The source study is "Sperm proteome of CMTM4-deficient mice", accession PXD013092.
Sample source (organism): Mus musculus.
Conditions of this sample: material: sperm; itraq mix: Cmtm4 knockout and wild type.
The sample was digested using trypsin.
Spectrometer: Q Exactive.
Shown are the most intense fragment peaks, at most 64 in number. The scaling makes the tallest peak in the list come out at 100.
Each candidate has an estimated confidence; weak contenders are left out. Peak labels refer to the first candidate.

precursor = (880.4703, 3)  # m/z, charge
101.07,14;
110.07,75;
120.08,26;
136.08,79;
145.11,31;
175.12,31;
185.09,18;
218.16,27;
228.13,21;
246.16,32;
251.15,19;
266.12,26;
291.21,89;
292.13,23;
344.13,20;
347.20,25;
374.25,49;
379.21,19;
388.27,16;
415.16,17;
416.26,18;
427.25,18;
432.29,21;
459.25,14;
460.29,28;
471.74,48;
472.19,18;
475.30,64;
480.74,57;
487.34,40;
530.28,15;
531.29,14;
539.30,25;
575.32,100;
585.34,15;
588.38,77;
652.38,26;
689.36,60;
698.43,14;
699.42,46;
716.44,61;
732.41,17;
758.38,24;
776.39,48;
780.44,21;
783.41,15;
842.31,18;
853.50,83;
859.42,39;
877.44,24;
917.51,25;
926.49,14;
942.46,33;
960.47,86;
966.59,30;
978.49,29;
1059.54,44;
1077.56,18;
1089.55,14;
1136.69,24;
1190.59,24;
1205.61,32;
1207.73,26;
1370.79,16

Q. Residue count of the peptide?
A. Residues: 21.

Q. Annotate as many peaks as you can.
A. 291.21: y1; 539.30: y3; 652.38: y4; 780.44: y5; 459.25: y6^2; 246.16: b1; 347.20: b2; 460.29: b3; 575.32: b4; 689.36: b5; 776.39: b6; 877.44: b7; 978.49: b8; 1077.56: b9; 1205.61: b10; 374.25: y2-CH4SO; 475.30: y3-CH4SO; 588.38: y4-CH4SO; 716.44: y5-CH4SO; 853.50: y6-CH4SO; 427.25: y6-CH4SO^2; 966.59: y7-CH4SO; 1136.69: y9-CH4SO; 1207.73: y10-CH4SO; 1370.79: y11-CH4SO; 758.38: b6-H2O; 859.42: b7-H2O; 960.47: b8-H2O; 1059.54: b9-H2O; 218.16: a1; 432.29: a3; 228.13: int. VQ; 251.15: int. LH; 266.12: int. HQ; 292.13: int. QY; 379.21: int. LHQ; 101.07: immonium Q; 110.07: immonium H; 136.08: immonium Y; 145.11: tag ion

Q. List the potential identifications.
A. [+144.1021]-TTLDNSTTVQYAGLLHQLTM[+15.9949]K[+144.1021]
Confidence in the match: 99%

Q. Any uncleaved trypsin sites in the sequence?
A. No.

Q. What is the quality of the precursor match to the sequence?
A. Calc. m/z 880.4699, error +0.4 ppm.

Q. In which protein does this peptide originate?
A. Dynein light chain roadblock-type 2 (Dynlrb2, Q9DAJ5), residues 32 to 52.